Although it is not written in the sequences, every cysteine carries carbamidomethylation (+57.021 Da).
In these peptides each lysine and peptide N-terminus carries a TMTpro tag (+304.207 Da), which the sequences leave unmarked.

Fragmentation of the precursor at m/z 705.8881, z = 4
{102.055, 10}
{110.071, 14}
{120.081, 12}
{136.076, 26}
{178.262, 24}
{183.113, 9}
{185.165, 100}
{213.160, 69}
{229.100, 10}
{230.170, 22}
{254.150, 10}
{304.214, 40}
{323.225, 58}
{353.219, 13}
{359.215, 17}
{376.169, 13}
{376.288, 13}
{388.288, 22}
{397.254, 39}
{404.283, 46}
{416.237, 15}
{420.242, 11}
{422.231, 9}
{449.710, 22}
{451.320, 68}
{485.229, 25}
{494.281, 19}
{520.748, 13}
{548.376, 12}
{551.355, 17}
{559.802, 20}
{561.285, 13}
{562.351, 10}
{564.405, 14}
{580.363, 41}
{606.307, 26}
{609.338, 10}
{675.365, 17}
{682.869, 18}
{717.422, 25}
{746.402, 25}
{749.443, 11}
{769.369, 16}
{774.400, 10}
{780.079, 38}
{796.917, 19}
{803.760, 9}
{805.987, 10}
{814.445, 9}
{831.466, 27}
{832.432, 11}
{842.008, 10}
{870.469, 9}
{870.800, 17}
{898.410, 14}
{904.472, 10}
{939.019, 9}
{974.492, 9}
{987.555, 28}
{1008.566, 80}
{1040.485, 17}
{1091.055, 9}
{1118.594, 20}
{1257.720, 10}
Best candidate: N[Deamidated]GEYEAAVALEKQEDLK
Probability: 90%
Calculated mass: 2819.5374 Da; Bond coverage: 9 of 16; Measured neutral mass: 2819.523 Da; Stretches of unproven order: G2-E3, V8-A9, E11-D15
Peak annotations:
102.06 → immonium E
136.08 → immonium Y
420.24 → b1
451.32 → y1
564.41 → y2
606.31 → b3
749.44 → y7++
769.37 → b4
805.99 → y8++
898.41 → b5
1040.49 → b7

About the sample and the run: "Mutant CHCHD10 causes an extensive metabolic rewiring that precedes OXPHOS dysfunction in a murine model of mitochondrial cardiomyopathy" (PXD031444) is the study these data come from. The biological material was derived from Mus musculus. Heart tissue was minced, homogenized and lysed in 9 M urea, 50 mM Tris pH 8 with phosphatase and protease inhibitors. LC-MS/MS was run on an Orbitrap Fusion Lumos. Sample details: material: heart. For digestion, trypsin was used. Measured on Orbitrap Fusion Lumos (HCD).